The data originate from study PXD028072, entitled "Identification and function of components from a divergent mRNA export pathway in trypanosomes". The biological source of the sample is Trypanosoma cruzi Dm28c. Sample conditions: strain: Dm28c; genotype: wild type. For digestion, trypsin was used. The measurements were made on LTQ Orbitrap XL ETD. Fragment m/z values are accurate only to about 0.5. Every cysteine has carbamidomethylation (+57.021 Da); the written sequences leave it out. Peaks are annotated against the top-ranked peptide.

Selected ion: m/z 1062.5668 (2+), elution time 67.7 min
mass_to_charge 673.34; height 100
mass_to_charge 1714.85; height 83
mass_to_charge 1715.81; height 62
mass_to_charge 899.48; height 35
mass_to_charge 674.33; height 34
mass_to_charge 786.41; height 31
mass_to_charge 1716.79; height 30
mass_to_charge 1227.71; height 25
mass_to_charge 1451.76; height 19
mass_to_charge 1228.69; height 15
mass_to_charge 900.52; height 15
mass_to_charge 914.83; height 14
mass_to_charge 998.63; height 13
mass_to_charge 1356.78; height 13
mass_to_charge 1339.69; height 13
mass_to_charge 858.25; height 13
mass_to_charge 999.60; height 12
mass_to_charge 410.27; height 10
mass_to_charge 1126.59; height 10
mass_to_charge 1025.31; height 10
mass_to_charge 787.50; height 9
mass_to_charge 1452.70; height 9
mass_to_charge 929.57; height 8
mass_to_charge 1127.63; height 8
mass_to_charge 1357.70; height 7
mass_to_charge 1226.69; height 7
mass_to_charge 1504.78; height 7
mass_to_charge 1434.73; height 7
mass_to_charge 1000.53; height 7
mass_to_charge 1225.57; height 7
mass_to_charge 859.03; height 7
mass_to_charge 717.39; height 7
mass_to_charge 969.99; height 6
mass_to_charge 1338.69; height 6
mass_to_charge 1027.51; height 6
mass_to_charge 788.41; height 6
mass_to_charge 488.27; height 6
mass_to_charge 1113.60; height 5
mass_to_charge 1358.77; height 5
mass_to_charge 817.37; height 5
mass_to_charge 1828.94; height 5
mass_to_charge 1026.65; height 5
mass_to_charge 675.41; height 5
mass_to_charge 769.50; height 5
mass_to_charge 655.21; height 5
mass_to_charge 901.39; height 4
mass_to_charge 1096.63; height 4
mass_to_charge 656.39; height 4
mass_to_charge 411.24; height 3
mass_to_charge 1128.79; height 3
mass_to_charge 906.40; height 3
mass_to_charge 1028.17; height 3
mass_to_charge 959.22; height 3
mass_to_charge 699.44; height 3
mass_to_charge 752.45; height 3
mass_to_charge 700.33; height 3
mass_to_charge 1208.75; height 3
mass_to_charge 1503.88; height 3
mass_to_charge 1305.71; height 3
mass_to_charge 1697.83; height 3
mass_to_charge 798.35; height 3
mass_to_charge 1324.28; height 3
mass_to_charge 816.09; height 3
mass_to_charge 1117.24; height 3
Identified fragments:
* 410.27 = b(4)
* 411.24 = b(4) isotope
* 488.27 = y(5)-NH3
* 673.34 = y(7)
* 674.33 = y(7) isotope
* 752.45 = y(14)++
* 769.50 = y(8)-NH3
* 786.41 = y(8)
* 787.50 = y(8) isotope
* 858.25 = y(16)++
* 899.48 = y(9)
* 900.52 = y(9) isotope
* 914.83 = y(17)++
* 998.63 = y(10)
* 1126.59 = b(10) or y(11)
* 1208.75 = b(11)-NH3
* 1225.57 = b(11)
* 1227.71 = y(12)
* 1228.69 = y(12) isotope
* 1339.69 = y(13)-NH3
* 1356.78 = y(13)
* 1357.70 = y(13) isotope
* 1434.73 = b(13)-NH3
* 1451.76 = b(13)
* 1452.70 = b(13) isotope
* 1503.88 = y(14)
* 1697.83 = y(16)-NH3
* 1714.85 = y(16)
* 1715.81 = y(16) isotope
Likeliest peptide: APQIPNFETQVLLPAMGAAR
Estimated confidence: almost certain, 99%
Could also be: none
Monoisotopic mass: 2123.1197 Da; Explained intensity: 73%; Bond coverage: 9 of 19; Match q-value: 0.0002; Precursor neutral mass: 2123.119 Da; Residues the ladder does not order: A1-Q3, P5-N6, T9-Q10, P14-R20